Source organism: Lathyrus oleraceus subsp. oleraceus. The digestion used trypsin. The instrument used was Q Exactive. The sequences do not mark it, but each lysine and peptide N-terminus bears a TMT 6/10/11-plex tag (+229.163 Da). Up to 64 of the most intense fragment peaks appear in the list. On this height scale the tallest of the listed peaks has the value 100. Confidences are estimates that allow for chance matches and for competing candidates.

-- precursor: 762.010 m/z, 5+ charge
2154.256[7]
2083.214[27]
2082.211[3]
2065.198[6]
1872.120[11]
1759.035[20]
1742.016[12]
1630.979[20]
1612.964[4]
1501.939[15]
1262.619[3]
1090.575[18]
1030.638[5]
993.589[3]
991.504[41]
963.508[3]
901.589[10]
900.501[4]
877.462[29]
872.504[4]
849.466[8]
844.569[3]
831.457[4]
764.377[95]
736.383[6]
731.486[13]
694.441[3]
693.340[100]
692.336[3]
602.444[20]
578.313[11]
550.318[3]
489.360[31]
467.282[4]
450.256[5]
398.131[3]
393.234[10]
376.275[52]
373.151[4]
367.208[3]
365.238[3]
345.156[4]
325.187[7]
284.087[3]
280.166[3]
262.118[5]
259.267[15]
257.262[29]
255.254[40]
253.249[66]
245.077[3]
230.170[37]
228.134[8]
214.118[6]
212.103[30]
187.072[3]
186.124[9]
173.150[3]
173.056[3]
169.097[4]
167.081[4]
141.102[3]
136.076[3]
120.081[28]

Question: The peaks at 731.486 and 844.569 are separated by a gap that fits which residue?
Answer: A difference of 113.083 is observed; it matches leucine or isoleucine (L/I), residue mass 113.084.

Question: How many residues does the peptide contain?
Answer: The peptide has 29 residues.

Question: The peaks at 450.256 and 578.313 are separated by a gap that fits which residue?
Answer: The step is 128.057; glutamine (Q) has residue mass 128.059 and matches it.

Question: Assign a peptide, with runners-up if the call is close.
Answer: YGQDAINVGDEGGFAPNIQENKEGLELLK
Estimated probability: 99%
Not ruled out: none

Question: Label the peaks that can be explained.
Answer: 120.081 -> F immonium; 136.076 -> Y immonium; 141.102 -> int AP-CO; 169.097 -> int AP; 173.056 -> int GD; 186.124 -> int NV-CO; 187.072 -> int DA; 212.103 -> int PN; 214.118 -> int NV; 228.134 -> int IN; 230.170 -> tag ion; 245.077 -> int DE; 262.118 -> int GGF; 325.187 -> int PNI; 365.238 -> a_1; 376.275 -> y_1; 393.234 -> b_1; 450.256 -> b_2; 489.360 -> y_2; 550.318 -> a_3; 578.313 -> b_3; 602.444 -> y_3; 693.340 -> b_4; 731.486 -> y_4; 736.383 -> a_5; 764.377 -> b_5; 844.569 -> y_5; 849.466 -> a_6; 877.462 -> b_6; 901.589 -> y_6; 963.508 -> a_7; 991.504 -> b_7; 993.589 -> y_13 2+; 1030.638 -> y_7; 1090.575 -> b_8; 1262.619 -> b_10; 1501.939 -> y_9; 1612.964 -> y_10-H2O; 1630.979 -> y_10; 1742.016 -> y_11-NH3; 1759.035 -> y_11; 1872.120 -> y_12; 2065.198 -> y_14-H2O; 2083.214 -> y_14; 2154.256 -> y_15

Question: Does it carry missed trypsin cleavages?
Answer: Cleavage did not occur after K22; the total is 1.

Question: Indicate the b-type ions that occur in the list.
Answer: b1, b2, b3, b4, b5, b6, b7, b8 and b10.